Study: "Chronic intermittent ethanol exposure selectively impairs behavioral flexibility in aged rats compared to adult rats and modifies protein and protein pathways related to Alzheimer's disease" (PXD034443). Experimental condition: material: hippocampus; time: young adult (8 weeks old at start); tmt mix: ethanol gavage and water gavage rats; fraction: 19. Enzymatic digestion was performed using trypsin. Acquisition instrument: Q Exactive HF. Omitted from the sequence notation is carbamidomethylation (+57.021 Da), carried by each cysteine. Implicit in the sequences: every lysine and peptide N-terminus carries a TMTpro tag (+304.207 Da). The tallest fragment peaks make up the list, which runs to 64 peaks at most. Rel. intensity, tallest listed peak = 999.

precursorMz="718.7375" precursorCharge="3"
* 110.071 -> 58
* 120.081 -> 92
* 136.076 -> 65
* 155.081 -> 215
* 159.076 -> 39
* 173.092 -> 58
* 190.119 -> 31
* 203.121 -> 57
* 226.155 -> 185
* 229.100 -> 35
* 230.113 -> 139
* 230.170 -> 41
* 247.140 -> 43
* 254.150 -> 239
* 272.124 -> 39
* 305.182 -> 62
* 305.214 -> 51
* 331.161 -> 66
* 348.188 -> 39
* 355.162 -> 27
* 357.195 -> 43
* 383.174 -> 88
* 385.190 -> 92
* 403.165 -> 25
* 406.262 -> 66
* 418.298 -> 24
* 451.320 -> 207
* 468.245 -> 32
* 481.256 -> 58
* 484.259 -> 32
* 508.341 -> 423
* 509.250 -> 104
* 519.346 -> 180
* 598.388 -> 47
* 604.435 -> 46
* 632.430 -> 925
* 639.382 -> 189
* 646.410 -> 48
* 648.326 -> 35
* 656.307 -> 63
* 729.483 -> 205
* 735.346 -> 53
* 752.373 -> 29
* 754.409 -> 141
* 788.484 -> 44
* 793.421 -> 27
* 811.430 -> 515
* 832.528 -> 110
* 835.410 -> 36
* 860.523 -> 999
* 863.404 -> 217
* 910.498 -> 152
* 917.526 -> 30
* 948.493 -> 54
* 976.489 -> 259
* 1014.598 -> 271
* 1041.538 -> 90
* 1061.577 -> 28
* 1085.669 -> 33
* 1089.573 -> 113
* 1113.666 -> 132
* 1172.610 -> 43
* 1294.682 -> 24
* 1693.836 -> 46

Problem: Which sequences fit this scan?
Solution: TLLPMPGVMVGDMGK, 0.99

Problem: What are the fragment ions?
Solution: 860.523 [b5]; 632.430 [b3]; 811.430 [y5]; 508.341 [y2]; 1014.598 [b7]; 254.150 [internal PGV]; 155.081 [internal PG]; 451.320 [y1]; 729.483 [b4]; 639.382 [y3]; 519.346 [b2]; 910.498 [y6]; 754.409 [y4]; 1113.666 [b8]; 832.528 [a5]; 385.190 [internal MPGV]; 1041.538 [y7]; 383.174 [internal PMPG]; 406.262 [b1]; 305.214 [tag ion]; 604.435 [a3]; 272.124 [internal VGD]; 229.100 [internal PM]; 1085.669 [a8]; 484.259 [internal PGVMV]; 793.421 [y5-H2O]; 403.165 [internal MVGD]; 1294.682 [y10]

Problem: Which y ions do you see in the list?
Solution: y1, y2, y3, y4, y5, y6, y7 and y10.

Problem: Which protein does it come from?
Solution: Peroxisomal acyl-coenzyme A oxidase 3 (Acox3, Q63448), residues 235 to 249.

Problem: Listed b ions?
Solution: b1, b2, b3, b4, b5, b7 and b8.